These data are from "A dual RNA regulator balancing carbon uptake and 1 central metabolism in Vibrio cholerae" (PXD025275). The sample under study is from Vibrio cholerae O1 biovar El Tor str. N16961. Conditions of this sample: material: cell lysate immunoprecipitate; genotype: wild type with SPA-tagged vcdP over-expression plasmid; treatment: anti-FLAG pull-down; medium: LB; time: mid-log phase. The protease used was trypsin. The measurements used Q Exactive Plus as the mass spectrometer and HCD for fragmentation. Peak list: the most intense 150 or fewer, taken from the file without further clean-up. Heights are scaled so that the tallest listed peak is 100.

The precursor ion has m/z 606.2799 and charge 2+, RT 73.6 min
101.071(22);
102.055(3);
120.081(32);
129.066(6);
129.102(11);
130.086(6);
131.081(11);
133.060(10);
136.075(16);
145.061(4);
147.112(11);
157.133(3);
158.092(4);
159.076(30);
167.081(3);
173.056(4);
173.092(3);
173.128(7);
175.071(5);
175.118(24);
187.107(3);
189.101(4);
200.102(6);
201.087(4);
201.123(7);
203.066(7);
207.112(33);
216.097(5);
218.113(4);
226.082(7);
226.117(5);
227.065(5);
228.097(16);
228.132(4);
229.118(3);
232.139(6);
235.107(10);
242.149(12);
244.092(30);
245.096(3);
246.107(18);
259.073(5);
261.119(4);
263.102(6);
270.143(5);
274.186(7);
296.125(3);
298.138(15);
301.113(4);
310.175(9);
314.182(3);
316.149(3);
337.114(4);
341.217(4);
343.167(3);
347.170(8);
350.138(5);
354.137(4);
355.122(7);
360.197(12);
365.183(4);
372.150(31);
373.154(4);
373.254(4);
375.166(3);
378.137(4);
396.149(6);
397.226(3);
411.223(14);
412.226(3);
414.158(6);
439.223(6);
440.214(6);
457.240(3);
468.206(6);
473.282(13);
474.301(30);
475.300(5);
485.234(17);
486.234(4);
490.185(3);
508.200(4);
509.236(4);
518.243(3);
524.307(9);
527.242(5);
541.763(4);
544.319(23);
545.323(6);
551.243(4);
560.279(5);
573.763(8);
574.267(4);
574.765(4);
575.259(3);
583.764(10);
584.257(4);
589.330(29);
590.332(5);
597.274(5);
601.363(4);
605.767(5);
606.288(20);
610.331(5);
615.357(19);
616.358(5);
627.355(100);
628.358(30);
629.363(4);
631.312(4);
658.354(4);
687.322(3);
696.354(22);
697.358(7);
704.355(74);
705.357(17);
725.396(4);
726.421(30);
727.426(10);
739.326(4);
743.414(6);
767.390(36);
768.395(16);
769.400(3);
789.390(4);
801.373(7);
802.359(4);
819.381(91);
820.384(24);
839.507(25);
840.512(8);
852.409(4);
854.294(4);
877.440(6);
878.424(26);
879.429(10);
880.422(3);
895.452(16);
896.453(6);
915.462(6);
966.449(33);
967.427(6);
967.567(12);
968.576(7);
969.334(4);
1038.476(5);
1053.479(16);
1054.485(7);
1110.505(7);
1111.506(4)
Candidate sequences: {"TGSFDN(+0.98)DTVVR": "very high"}
Modified residues: deamidation on N6
Theoretical neutral mass: 1210.5466 Da
Precursor mass error: -1.1 ppm
Intensity explained: 33%
Cleavages seen: 10 of 10
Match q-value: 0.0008
Protein match: Glucans biosynthesis protein G (opgG, Q9KSG8)
Order not shown by the fragments: none
Assigned peaks:
y1	175.118
y2	274.186
y3	373.254
y4	474.301
y5	589.330
y6	704.355
y7	819.381
y8	966.449
y9	1053.479
y9 2+	527.242
y10	1110.505
b2	159.076
b3	246.107
b5	508.200
y1-NH3	158.092
y6-NH3	687.322
y7-H2O	801.373
y7-NH3	802.359
y9-H2O 2+	518.243
b3-H2O	228.097
b4-H2O	375.166
a2	131.081
a3	218.113
p-H2O 2+	597.274
DTV-H2O internal	298.138
DTV internal	316.149
F immonium	120.081
y5 M+1	590.332
y6 M+1	705.357
y7 M+1	820.384
y9 M+1	1054.485
y10 M+1	1111.506